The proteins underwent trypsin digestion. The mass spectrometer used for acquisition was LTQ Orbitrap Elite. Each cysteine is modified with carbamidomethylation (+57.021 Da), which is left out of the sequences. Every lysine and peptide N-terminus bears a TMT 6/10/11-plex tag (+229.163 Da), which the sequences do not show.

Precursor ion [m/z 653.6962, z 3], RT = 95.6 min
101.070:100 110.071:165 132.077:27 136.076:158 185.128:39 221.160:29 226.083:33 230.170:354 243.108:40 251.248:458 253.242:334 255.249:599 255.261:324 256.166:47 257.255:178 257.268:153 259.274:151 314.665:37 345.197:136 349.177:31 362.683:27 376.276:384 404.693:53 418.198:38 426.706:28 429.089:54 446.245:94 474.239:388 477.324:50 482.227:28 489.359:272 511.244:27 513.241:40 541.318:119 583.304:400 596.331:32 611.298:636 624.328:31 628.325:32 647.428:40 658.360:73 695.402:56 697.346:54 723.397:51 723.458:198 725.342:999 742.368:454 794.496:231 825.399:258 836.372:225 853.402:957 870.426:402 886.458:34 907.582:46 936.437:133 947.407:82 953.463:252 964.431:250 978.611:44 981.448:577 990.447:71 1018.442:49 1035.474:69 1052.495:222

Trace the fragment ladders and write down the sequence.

For precursor m/z 653.6962 and charge 3+: neutral mass 1958.067 Da.

Starting from water plus a proton (19.018), the y series reads from the C-terminus:
y1 376.276: +357.258 = K(+229.16)
y2 489.359: +113.083 = L/I
y4 723.458: +234.099 = maybe A + Y, or F + S, or H + P; order not shown
y5 794.496: +71.038 = A
y6 907.582: +113.086 = L/I
y7 978.611: +71.029 = A
Remainder from the last y ion to MH+: 980.46 = an unresolved gap

b ladder from the N-terminus, baseline proton = 1.007:
b1 345.197: +344.190 = D with the terminal +229.16
b2 474.239: +129.042 = E
b3 611.298: +137.059 = H
b4 725.342: +114.044 = N
b5 853.402: +128.060 = Q
b7 1052.495: +199.093 = maybe A + Q; order not shown

Across the two ladders, b 853.402 to the complement of y 978.611: 128.07 = Q

Reading, N- to C-terminus: DEHNQQALA[234.099 Da]LK (unresolved stretches are given as masses). L = Leu or Ile.

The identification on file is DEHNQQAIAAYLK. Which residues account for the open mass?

- AY: calculated 234.100, observed 234.099
The peptide's calculated mass is 1958.063 Da.

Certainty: 99%
Identified fragments: {"immonium Q": 101.070, "immonium H": 110.071, "immonium Y": 136.076, "internal AI": 185.128, "cleaved tag": 230.170, "internal NQ": 243.108, "internal AIA": 256.166, "b1": 345.197, "y1": 376.276, "b5-H2O++": 418.198, "a2": 446.245, "b2": 474.239, "b6-H2O++": 482.227, "y2": 489.359, "b3": 611.298, "a4": 697.346, "y4": 723.458, "b4": 725.342, "y5": 794.496, "b5-NH3": 836.372, "b5": 853.402, "y6": 907.582, "b6-NH3": 964.431, "y7": 978.611, "b7-NH3": 1035.474, "b7": 1052.495}